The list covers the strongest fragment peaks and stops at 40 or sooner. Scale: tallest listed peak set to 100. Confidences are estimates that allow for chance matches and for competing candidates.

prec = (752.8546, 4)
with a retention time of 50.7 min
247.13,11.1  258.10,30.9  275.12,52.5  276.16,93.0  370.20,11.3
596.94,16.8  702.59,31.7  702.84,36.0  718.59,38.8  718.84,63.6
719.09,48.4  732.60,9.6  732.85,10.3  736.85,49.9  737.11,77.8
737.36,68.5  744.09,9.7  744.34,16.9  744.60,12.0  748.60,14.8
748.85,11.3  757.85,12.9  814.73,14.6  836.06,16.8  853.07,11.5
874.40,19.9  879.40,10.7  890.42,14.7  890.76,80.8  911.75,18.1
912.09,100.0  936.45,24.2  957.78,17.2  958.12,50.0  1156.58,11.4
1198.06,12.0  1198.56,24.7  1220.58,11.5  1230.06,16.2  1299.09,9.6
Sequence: HHLDGETEEERIRADIVENQVM[+15.9949]DTR - fairly confident, 90%
Molecular formula: C122H198N40O47S
Theoretical neutral mass: 3007.4054 Da
Precursor mass error: -5.3 ppm
Explained intensity: 68%
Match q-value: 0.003
From protein: Glutathione S-transferase Mu 1 (Gstm1, P10649)
Residues: 84-108
Species: Mus musculus
Measured neutral mass: 3007.389 Da
Assignments: 247.13 (a2), 275.12 (b2), 276.16 (y2), 370.20 (b3-H2O), 596.94 (b15^3), 718.59 (y24^4), 718.84 (y24^4 isotope), 719.09 (y24^4 2nd isotope), 736.85 (precursor-CH4SO^4), 737.11 (precursor-CH4SO^4 isotope), 737.36 (precursor-CH4SO^4 2nd isotope), 748.60 (precursor-NH3^4), 748.85 (precursor-NH3^4 isotope), 836.06 (y21^3), 874.40 (y22^3), 879.40 (y7), 911.75 (b23^3), 912.09 (y23^3), 957.78 (y24^3), 958.12 (y24^3 isotope), 1156.58 (y10-CH4SO), 1220.58 (y10)

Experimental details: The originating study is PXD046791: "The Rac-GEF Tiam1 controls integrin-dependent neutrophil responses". Derived from Mus musculus. Recorded for this sample: material: neutrophils; treatment: fMLP; bait GST-Rac1-G15A; extract: GST-Rac1-G15A pull-down, high-pH reversed-phase fractions. Digestion was done with trypsin. Instrument: Orbitrap Fusion Lumos; fragmentation: HCD.